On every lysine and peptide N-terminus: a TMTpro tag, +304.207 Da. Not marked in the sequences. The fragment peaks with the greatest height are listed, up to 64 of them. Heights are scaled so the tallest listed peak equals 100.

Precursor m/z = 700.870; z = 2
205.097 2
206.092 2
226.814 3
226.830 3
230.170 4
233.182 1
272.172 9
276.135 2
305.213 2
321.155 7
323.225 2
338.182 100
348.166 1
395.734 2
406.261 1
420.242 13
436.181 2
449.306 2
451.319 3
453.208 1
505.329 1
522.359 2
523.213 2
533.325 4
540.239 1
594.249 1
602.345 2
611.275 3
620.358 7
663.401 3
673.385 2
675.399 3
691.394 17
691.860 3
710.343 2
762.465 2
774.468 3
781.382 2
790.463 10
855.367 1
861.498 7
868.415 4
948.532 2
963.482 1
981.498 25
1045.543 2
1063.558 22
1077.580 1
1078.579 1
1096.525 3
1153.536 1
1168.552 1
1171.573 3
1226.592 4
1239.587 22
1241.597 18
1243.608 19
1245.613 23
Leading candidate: DLSAVASDYR (secure, 99%)
Modified residues: only the fixed ones
Intensity explained: 64%
What each peak is: 305.213 is tag ion | 321.155 is y(2)-NH3 | 338.182 is y(2) | 420.242 is b(1) | 436.181 is y(3)-NH3 | 453.208 is y(3) | 505.329 is a(2) | 523.213 is y(4)-NH3 | 533.325 is b(2) | 540.239 is y(4) | 594.249 is y(5)-NH3 | 602.345 is b(3)-H2O | 611.275 is y(5) | 620.358 is b(3) | 663.401 is a(4) | 673.385 is b(4)-H2O | 691.394 is b(4) | 691.860 is prec-H2O^2 | 710.343 is y(6) | 762.465 is a(5) | 781.382 is y(7) | 790.463 is b(5) | 861.498 is b(6) | 868.415 is y(8) | 948.532 is b(7) | 963.482 is y(9)-H2O | 981.498 is y(9) | 1045.543 is b(8)-H2O | 1063.558 is b(8)

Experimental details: The sample was taken from Bdellovibrio bacteriovorus HD100. Sample details: strain: HD100 and K-12 MG1655; material: cell pellet; genotype: wild type; medium: Ca/HEPES buffer. Digestion protease: trypsin. Acquisition instrument: Orbitrap Fusion Lumos.